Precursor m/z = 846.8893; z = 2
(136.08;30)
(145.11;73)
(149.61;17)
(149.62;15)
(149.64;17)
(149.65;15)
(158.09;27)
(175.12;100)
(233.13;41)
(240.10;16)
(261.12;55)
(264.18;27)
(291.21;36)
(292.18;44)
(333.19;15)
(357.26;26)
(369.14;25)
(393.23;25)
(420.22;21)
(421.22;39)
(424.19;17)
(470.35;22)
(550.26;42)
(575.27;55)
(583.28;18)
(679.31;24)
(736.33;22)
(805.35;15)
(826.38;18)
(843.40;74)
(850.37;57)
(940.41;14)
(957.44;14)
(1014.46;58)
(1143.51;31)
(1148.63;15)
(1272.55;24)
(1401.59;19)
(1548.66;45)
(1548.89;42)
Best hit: (+144.10)-FEEEGNPYYSSAR (90%)
Modified residues: an iTRAQ 4-plex tag on the N-terminus
Share of listed intensity explained: 72%
Backbone bonds with an ion: 10 of 12
Organism: Mus musculus
Order not fixed by the main ion series: P7-Y8, S11-A12
Identified fragments: 136.08 is imm(Y), 145.11 is intact tag, 158.09 is y1-NH3, 175.12 is y1, 233.13 is internal-PY-CO, 261.12 is internal-PY, 264.18 is a1, 292.18 is b1, 333.19 is y3, 393.23 is a2, 420.22 is y4, 421.22 is b2, 424.19 is internal-PYY, 550.26 is b3, 583.28 is y5, 679.31 is b4, 736.33 is b5, 826.38 is y7-NH3, 843.40 is y7, 850.37 is b6, 940.41 is y8-NH3, 957.44 is y8, 1014.46 is y9, 1143.51 is y10, 1272.55 is y11, 1401.59 is y12

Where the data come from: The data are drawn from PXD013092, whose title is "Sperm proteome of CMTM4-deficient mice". Species: Mus musculus. Sample details: material: sperm; itraq mix: Cmtm4 knockout and wild type. Cleaved with trypsin. Data were collected on Q Exactive.